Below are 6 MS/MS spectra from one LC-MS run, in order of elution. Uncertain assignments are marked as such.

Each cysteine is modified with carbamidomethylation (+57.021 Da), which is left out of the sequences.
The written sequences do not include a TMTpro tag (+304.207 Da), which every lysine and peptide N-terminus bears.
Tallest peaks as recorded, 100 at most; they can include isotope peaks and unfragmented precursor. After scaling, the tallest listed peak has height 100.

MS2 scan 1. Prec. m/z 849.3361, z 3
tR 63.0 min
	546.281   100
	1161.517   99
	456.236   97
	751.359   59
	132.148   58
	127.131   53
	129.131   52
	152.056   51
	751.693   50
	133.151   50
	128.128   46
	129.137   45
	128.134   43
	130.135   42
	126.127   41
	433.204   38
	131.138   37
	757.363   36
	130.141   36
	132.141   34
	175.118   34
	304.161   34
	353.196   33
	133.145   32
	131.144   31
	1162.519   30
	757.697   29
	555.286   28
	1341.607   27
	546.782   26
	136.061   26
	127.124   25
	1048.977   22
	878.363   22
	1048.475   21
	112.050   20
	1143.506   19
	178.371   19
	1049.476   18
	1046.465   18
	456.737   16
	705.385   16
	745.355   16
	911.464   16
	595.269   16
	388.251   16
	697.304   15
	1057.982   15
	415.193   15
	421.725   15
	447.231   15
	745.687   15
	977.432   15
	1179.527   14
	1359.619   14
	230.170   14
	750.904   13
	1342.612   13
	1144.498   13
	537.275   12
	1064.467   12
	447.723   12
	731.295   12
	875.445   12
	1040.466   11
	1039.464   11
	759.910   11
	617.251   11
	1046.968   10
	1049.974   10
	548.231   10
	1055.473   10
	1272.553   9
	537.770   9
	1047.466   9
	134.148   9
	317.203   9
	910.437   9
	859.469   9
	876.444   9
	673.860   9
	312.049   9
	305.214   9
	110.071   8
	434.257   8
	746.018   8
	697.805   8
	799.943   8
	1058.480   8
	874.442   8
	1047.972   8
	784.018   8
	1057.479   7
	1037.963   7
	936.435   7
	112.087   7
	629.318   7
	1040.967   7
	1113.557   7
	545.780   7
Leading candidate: ERDHS(ph)PT(ph)PSVFNS(ph)DEER
Estimated confidence: almost certain
Modifications: phosphorylation on S5, phosphorylation on T7 and phosphorylation on S13 | Mass error: -0.8 ppm | Protein: Pre-mRNA 3'-end-processing factor FIP1 (Fip1l1, Q9D824) | Precursor neutral mass: 2544.986 Da
Peaks accounted for:
H immonium	110.071
R-NH3 immonium	112.087
tag reporter	126.127
tag reporter	127.124
tag reporter	127.131
tag reporter	128.128
tag reporter	128.134
tag reporter	129.131
tag reporter	129.137
tag reporter	130.135
tag reporter	130.141
tag reporter	131.138
tag reporter	131.144
tag reporter	132.141
tag reporter	132.148
tag reporter	133.145
tag reporter	133.151
tag reporter	134.148
y1	175.118
y2	304.161
whole tag	305.214
b3(2+)	353.196
y3-H2O	415.193
b4(2+)	421.725
y3	433.204
b1	434.257
b5-H3PO4(2+)	456.236
b5-H3PO4(2+) M+1	456.737
y4	548.231
b7-H3PO4(2+)	595.269
y5-H3PO4	617.251
b3	705.385
y6-H3PO4	731.295
y7-H3PO4	878.363
b5-H3PO4	911.464
y8-H3PO4	977.432
y9-H3PO4	1064.467
y10-H3PO4	1161.517
y10-H3PO4 M+1	1162.519

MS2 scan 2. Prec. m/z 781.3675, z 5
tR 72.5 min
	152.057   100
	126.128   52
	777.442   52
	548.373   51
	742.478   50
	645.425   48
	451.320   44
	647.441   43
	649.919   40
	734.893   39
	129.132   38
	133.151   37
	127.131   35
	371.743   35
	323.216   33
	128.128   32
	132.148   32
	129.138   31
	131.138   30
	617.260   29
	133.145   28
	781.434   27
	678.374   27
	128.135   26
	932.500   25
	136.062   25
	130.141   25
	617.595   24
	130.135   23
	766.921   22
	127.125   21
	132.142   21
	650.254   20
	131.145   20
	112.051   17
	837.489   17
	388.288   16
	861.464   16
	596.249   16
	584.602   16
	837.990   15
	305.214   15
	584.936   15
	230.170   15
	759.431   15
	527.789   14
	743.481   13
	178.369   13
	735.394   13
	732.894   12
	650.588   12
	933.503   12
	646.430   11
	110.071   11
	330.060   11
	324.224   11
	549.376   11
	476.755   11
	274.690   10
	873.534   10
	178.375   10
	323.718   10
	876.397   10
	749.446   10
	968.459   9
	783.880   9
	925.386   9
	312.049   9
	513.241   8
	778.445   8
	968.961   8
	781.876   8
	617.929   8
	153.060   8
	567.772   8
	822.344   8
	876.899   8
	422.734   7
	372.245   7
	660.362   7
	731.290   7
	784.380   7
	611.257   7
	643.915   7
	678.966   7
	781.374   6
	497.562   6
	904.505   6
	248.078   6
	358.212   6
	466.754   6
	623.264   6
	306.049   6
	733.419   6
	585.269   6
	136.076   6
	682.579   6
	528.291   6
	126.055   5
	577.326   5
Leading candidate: QRGS(ph)ET(ph)GS(ph)ETHESDLAPSDKEAPPPK
Estimated confidence: less likely
Could also be: QRGS(ph)ET(ph)GSET(ph)HESDLAPSDKEAPPPK (less likely); QRGS(ph)ET(ph)GSETHES(ph)DLAPSDKEAPPPK (less likely); QRGS(ph)ETGS(ph)ET(ph)HESDLAPSDKEAPPPK (less likely)
Protein: Protein PRRC2A (Prrc2a, Q7TSC1) | Precursor neutral mass: 3901.801 Da
Peaks accounted for (first sequence):
H immonium	110.071
tag reporter	126.128
tag reporter	127.125
tag reporter	127.131
tag reporter	128.128
tag reporter	128.135
tag reporter	129.132
tag reporter	129.138
tag reporter	130.135
tag reporter	130.141
tag reporter	131.138
tag reporter	131.145
tag reporter	132.142
tag reporter	132.148
tag reporter	133.145
tag reporter	133.151
y2(2+)	274.690
whole tag	305.214
y3(2+)	323.216
y3(2+) M+1	323.718
b4-H3PO4(2+)	358.212
y4(2+)	371.743
y4(2+) M+1	372.245
b5-H3PO4(2+)	422.734
y1	451.320
b6-H3PO4(2+)	513.241
y2	548.373
y2 M+1	549.376
y3	645.425
y3 M+1	646.430
b14(3+)	682.579
y4	742.478
y4 M+1	743.481
y10(2+)	837.489
y10(2+) M+1	837.990
int PSDKE	861.464
int PSDKEA	932.500
int PSDKEA M+1	933.503

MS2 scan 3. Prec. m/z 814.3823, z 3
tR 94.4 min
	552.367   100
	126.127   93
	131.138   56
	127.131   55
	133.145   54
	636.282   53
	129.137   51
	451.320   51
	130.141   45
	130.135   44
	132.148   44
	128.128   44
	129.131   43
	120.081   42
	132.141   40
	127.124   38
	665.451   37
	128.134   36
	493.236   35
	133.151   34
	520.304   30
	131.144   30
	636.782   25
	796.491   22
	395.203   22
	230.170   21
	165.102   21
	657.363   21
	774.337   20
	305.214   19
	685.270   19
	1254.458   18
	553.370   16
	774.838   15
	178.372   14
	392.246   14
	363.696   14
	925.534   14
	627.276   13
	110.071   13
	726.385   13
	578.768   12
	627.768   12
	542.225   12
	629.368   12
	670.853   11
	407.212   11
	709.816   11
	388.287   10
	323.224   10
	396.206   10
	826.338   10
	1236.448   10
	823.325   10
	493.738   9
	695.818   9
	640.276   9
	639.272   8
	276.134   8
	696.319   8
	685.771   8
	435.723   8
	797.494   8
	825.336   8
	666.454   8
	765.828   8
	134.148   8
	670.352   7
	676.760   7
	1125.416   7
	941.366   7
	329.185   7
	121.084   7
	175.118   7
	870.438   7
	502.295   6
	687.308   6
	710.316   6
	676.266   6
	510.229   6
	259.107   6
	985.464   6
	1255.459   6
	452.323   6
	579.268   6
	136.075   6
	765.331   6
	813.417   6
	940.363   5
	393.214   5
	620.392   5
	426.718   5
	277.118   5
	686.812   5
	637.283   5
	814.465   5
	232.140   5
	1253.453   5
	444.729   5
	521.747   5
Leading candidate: SQHSS(ph)GN(deam)GNDFEMITK
Estimated confidence: highly likely
Modifications: phosphorylation on S5 and deamidation on N7 | Mass error: +1.0 ppm | Protein: Translocation protein SEC62 (Sec62, Q8BU14) | Precursor neutral mass: 2440.125 Da
Peaks accounted for:
H immonium	110.071
F immonium	120.081
F immonium M+1	121.084
tag reporter	126.127
tag reporter	127.124
tag reporter	127.131
tag reporter	128.128
tag reporter	128.134
tag reporter	129.131
tag reporter	129.137
tag reporter	130.135
tag reporter	130.141
tag reporter	131.138
tag reporter	131.144
tag reporter	132.141
tag reporter	132.148
tag reporter	133.145
tag reporter	133.151
tag reporter	134.148
int FE-H2O	259.107
int FE	277.118
whole tag	305.214
b3(2+)	329.185
b4-H2O(2+)	363.696
b1	392.246
b5-H3PO4(2+)	407.212
b6-H3PO4(2+)	435.723
y1	451.320
y1 M+1	452.323
b7-H3PO4(2+)	493.236
b7-H3PO4(2+) M+1	493.738
b2-H2O	502.295
b2	520.304
b8-H3PO4(2+)	521.747
b7(2+)	542.225
y2	552.367
y2 M+1	553.370
b9-H3PO4(2+)	578.768
b9-H3PO4(2+) M+1	579.268
a3	629.368
b10-H3PO4(2+)	636.282
b10-H3PO4(2+) M+1	636.782
b10-H3PO4(2+) M+2	637.283
b3	657.363
y3	665.451
y3 M+1	666.454
b10-H2O(2+)	676.266
b10-NH3(2+)	676.760
b10(2+)	685.270
b10(2+) M+1	685.771
b11-H3PO4(2+)	709.816
b11-H3PO4(2+) M+1	710.316
b4-H2O	726.385
b12-H3PO4(2+)	774.337
b12-H3PO4(2+) M+1	774.838
y4	796.491
y4 M+1	797.494
b12(2+)	823.325
b6-H3PO4	870.438
y5	925.534
b7-H3PO4	985.464

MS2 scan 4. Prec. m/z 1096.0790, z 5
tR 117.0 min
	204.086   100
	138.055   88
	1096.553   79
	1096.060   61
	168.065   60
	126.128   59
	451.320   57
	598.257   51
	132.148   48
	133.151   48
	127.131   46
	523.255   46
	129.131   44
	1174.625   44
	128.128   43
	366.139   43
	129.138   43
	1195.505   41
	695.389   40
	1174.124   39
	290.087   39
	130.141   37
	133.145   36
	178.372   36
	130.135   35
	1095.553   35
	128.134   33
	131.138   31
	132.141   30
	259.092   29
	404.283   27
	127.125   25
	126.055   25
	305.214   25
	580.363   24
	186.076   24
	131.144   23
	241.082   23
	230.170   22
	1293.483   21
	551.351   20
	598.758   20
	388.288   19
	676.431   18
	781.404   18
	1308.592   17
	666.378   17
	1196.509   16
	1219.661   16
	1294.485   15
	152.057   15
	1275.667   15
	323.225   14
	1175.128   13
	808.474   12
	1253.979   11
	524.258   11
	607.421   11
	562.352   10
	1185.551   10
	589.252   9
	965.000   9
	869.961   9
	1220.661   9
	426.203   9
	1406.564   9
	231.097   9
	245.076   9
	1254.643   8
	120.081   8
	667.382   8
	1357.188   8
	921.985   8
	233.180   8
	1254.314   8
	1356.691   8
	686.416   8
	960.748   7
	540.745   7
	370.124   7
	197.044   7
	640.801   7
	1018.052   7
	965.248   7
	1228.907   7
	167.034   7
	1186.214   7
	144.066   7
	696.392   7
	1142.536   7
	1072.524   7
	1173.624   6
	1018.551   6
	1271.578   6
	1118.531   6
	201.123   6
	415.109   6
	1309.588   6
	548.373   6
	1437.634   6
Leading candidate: VFDDDS(ph)DDIEEEEEADEKECEDADDKEEDNDIDEK picked at isotope +1
Estimated confidence: highly likely
Modifications: phosphorylation on S6 | Protein: 17S U2 SnRNP complex component HTATSF1 (Htatsf1, Q8BGC0) | Precursor neutral mass: 5475.359 Da (M+1 peak)
Peaks accounted for:
F immonium	120.081
tag reporter	126.128
tag reporter	127.125
tag reporter	127.131
tag reporter	128.128
tag reporter	128.134
tag reporter	129.131
tag reporter	129.138
tag reporter	130.135
tag reporter	130.141
tag reporter	131.138
tag reporter	131.144
tag reporter	132.141
tag reporter	132.148
tag reporter	133.145
tag reporter	133.151
whole tag	305.214
b1	404.283
y1	451.320
b2	551.351
y2-H2O	562.352
y2	580.363
b3	666.378
b3 M+1	667.382
y3	695.389
y3 M+1	696.392
b4	781.404
y4	808.474
y10(2+)	921.985
y13(2+)	1072.524
y20(3+)	1118.531
y15-H2O(2+)	1185.551
b8-H3PO4	1195.505
b8-H3PO4 M+1	1196.509
b8	1293.483
b8 M+1	1294.485
b9-H3PO4	1308.592
b9-H3PO4 M+1	1309.588
b9	1406.564
b10-H3PO4	1437.634

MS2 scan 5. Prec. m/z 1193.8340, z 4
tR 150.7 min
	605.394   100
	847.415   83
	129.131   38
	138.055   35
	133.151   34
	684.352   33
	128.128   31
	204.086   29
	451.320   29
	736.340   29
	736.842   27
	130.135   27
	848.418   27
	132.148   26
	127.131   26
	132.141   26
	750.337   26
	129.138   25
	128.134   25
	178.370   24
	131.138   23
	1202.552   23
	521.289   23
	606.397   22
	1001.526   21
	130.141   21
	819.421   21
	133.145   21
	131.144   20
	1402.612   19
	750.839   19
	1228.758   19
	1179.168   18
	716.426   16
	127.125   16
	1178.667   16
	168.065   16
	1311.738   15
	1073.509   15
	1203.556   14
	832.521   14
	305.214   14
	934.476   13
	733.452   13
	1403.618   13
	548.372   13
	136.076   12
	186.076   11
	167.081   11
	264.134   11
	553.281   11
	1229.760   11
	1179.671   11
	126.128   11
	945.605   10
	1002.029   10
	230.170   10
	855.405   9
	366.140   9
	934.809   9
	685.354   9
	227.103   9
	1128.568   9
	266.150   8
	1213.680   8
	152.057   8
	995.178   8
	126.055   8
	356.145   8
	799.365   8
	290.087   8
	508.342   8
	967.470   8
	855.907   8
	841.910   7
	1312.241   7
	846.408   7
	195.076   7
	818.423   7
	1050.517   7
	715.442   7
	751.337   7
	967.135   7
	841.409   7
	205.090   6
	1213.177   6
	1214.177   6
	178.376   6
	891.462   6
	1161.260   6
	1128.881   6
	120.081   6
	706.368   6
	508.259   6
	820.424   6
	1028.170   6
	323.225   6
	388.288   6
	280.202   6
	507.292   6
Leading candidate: TDYYPEEMS(ph)PPLMNPVS(ph)PPQALLQENHPSVIVQPGK picked at isotope +1
Estimated confidence: almost certain
Modifications: phosphorylation on S9 and phosphorylation on S17 | Protein: Krueppel-like factor 3 (Klf3, Q60980) | Precursor neutral mass: 4771.307 Da (M+1 peak)
Peaks accounted for:
tag reporter	126.128
tag reporter	127.125
tag reporter	127.131
tag reporter	128.128
tag reporter	128.134
tag reporter	129.131
tag reporter	129.138
tag reporter	130.135
tag reporter	130.141
tag reporter	131.138
tag reporter	131.144
tag reporter	132.141
tag reporter	132.148
tag reporter	133.145
tag reporter	133.151
Y immonium	136.076
int PE	227.103
whole tag	305.214
int PEE	356.145
y1	451.320
int PPQAL	507.292
y2	508.342
b2	521.289
int PPLMN	553.281
y3	605.394
y3 M+1	606.397
b3	684.352
b3 M+1	685.354
y4-H2O	715.442
y4-NH3	716.426
y4	733.452
a4	819.421
a4 M+1	820.424
y5	832.521
b4	847.415
b4 M+1	848.418
y6	945.605
b6	1073.509
y19(2+)	1178.667
y19(2+) M+1	1179.168
y19(2+) M+2	1179.671
b7	1202.552
b7 M+1	1203.556
y20-H3PO4(2+)	1213.177
y20-H3PO4(2+) M+1	1213.680
y20-H3PO4(2+) M+2	1214.177
y9	1228.758
y9 M+1	1229.760
b9-H3PO4	1402.612
b9-H3PO4 M+1	1403.618

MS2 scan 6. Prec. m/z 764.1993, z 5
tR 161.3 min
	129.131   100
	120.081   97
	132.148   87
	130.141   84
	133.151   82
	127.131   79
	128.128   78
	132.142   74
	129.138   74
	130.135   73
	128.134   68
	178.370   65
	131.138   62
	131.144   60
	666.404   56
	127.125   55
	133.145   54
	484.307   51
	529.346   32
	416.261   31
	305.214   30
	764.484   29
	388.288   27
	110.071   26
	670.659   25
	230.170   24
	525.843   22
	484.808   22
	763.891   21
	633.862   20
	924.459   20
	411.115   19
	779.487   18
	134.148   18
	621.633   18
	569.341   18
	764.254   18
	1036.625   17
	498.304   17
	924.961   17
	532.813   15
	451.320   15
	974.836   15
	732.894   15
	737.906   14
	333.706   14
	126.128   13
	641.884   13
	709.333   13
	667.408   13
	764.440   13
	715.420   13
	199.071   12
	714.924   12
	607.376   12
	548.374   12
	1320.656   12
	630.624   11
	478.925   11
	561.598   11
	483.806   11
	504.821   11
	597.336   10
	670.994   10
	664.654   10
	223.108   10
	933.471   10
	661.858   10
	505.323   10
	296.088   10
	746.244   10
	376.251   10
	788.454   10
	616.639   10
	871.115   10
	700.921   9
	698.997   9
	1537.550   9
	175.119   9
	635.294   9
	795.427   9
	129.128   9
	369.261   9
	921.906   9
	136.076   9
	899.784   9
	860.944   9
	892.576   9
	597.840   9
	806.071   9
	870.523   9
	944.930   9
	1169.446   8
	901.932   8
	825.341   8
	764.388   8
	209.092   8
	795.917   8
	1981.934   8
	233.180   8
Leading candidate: TEKPPES(ph)DDEEMKEAAGSLLHLAGIR picked at isotope +1
Estimated confidence: highly likely
Modifications: phosphorylation on S7 | Protein: Forkhead box protein N3 (Foxn3, Q499D0) | Precursor neutral mass: 3815.960 Da (M+1 peak)
Peaks accounted for:
H immonium	110.071
tag reporter	126.128
tag reporter	127.125
tag reporter	127.131
tag reporter	128.128
tag reporter	128.134
tag reporter	129.128
tag reporter	129.131
tag reporter	129.138
tag reporter	130.135
tag reporter	130.141
tag reporter	131.138
tag reporter	131.144
tag reporter	132.142
tag reporter	132.148
tag reporter	133.145
tag reporter	133.151
tag reporter	134.148
y1	175.119
whole tag	305.214
y6(2+)	333.706
y4	416.261
b3(2+)	484.307
b3(2+) M+1	484.808
y5	529.346
y6	666.404
y6 M+1	667.408
b8-H3PO4(2+)	737.906
y7	779.487
y14(2+)	870.523
y8	892.576
b11-H3PO4(2+)	924.459
b11-H3PO4(2+) M+1	924.961
y10	1036.625

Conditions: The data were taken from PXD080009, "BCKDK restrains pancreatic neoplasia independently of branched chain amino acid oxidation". Species of origin: Mus musculus. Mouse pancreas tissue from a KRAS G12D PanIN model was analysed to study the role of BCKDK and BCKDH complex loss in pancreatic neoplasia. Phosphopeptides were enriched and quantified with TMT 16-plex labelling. Pancreas ground under liquid nitrogen, lysed with SDC, S-trap tryptic digestion, TMTpro 16-plex labelling, Fe-NTA phosphopeptide enrichment, nanoLC Orbitrap Fusion Lumos with FAIMS, DDA hrMS2. Recorded for this sample: material: pancreas tissue; extract: phosphopeptide enrichment (Fe-NTA). The proteins were cleaved with trypsin. Acquisition details: instrument Orbitrap Fusion Lumos, fragmentation HCD.